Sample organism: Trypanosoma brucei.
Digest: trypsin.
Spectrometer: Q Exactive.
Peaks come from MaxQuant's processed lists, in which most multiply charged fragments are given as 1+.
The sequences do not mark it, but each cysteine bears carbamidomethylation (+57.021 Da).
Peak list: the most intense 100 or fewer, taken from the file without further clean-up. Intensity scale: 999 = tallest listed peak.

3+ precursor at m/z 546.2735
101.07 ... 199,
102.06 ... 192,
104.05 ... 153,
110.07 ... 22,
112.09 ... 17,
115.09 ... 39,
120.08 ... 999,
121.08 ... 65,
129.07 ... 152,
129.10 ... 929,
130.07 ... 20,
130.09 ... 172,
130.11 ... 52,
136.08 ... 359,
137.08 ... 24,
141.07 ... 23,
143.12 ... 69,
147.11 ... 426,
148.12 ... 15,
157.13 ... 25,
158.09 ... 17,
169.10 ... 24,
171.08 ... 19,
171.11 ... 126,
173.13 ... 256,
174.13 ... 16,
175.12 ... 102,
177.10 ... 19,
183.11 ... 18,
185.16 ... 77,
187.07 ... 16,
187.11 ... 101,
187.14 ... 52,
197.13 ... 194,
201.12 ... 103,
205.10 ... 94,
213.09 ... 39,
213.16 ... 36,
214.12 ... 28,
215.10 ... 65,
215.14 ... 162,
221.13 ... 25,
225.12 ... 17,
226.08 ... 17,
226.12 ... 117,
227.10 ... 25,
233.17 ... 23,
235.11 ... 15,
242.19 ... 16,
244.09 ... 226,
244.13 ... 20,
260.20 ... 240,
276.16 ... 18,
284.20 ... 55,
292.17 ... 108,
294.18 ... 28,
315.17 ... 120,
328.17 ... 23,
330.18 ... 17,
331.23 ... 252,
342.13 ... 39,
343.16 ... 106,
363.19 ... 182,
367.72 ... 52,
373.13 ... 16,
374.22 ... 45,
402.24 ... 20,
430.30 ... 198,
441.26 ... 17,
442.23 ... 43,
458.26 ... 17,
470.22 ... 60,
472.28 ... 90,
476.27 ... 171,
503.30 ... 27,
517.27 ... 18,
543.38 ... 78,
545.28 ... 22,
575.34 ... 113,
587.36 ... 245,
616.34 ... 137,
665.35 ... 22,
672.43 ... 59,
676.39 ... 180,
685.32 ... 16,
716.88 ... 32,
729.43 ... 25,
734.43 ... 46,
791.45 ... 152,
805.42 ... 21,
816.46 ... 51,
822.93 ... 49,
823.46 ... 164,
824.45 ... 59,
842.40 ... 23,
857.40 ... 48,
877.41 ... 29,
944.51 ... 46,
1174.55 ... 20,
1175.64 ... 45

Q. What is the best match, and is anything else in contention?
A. GADVVNEEFTVLSEK, probability 99%

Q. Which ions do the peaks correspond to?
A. {"147.11": "y1 +K", "276.16": "y2 +E", "363.19": "y3 +S", "476.27": "y4 +L", "575.34": "y5 +V", "676.39": "y6 +T", "823.46": "y7 +F", "129.07": "b2 +GA", "244.09": "b3 +D", "343.16": "b4 +V", "442.23": "b5 +V", "685.32": "b7 +NE", "129.10": "y1-H2O", "130.09": "y1-NH3", "458.26": "y4-H2O", "330.18": "y6-NH3++", "226.08": "b3-H2O", "101.07": "a2", "315.17": "a4", "373.13": "int NEE", "102.06": "immonium E", "120.08": "immonium F", "121.08": "immonium F iso1", "130.11": "y1-H2O iso1", "148.12": "y1 iso1"}

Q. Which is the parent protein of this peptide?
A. Thioredoxin domain-containing protein (Tb07.26A24.810, Q57X68), residues 53 to 67.

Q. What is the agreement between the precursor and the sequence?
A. m/z calculated: 546.2737. Resulting error: -0.3 ppm.

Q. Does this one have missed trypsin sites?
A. No missed cleavages.